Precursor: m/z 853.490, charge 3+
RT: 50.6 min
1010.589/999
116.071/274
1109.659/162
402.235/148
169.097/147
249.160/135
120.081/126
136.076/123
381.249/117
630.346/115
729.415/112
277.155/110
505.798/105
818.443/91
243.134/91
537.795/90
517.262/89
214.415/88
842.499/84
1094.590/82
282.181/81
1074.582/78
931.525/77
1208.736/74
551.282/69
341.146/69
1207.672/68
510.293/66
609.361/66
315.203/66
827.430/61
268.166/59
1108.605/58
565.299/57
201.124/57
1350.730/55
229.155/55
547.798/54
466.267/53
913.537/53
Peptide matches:
- YLPENPLPAVIEVVPALIIDSPAK (confidence 90%)
Modifications: none; Formula: C121H196N26O34; Calculated monoisotopic mass: 2557.4407 Da; Cleavages seen: 8 of 23; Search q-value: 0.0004; Measured neutral mass: 2557.448 Da
Peak annotations: 136.076: Y immonium | 201.124: y2-17 | 249.160: a2 | 268.166: int. PAV | 277.155: b2 | 282.181: int. LPA | 315.203: y3 | 341.146: int. PEN | 381.249: int. LPAV | 402.235: y4 | 510.293: int. PAVIE | 517.262: y5 | 551.282: int. PENPL | 609.361: int. PAVIEV | 630.346: y6 | 827.430: b7 | 1094.590: b10 | 1207.672: b11

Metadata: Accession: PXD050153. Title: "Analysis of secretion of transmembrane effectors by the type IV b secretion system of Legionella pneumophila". The sample comes from Legionella pneumophila. Digestion: trypsin. For these measurements the instrument was Q Exactive and fragmentation was done by HCD.